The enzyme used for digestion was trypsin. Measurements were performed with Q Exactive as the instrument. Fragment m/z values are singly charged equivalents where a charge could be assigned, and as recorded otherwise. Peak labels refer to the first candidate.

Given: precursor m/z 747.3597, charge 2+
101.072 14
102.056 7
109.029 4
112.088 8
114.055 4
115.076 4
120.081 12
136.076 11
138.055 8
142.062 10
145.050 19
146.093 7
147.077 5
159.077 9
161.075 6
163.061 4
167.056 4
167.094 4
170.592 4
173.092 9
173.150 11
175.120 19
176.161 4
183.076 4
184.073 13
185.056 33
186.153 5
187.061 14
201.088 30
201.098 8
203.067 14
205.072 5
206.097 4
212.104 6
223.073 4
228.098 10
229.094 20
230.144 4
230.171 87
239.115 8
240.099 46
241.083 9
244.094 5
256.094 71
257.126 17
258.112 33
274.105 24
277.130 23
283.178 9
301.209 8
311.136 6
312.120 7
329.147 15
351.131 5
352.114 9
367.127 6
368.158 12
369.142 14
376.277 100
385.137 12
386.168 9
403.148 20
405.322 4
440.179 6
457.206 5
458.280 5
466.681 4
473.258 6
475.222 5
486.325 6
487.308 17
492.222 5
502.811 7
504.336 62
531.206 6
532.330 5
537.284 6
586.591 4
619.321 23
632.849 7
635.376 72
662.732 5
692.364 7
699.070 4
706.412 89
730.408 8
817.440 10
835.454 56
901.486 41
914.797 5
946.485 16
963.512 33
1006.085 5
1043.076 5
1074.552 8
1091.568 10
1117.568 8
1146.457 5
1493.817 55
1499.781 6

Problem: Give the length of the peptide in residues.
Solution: It has 11 residues.

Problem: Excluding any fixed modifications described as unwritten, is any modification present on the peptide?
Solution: Yes, as follows: a TMT 6/10/11-plex tag on K11.

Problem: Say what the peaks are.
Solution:
| m/z | ion |
|---|---|
| 376.277 | y1 |
| 504.336 | y2 |
| 635.376 | y3 |
| 706.412 | y4 |
| 835.454 | y5 |
| 963.512 | y6 |
| 1091.568 | y7 |
| 203.067 | b2 |
| 274.105 | b3 |
| 403.148 | b4 |
| 531.206 | b5 |
| 486.325 | y2-H2O |
| 487.308 | y2-NH3 |
| 817.440 | y5-H2O |
| 946.485 | y6-NH3 |
| 473.258 | y6-H2O++ |
| 1074.552 | y7-NH3 |
| 537.284 | y7-H2O++ |
| 185.056 | b2-H2O |
| 256.094 | b3-H2O |
| 385.137 | b4-H2O |
| 159.077 | int. SA |
| 173.092 | int. AE-CO |
| 183.076 | int. AE-H2O |
| 201.088 | int. AE |
| 257.126 | int. QQ |
| 311.136 | int. AEQ-H2O |
| 329.147 | int. AEQ |
| 368.158 | int. EQQ-H2O |
| 386.168 | int. EQQ |
| 457.206 | int. AEQQ |
| 101.072 | imm Q |
| 102.056 | imm E |
| 230.171 | intact tag |

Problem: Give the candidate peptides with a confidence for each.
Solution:
1) DSAEQQEAMQK[TMT6plex], probability 99%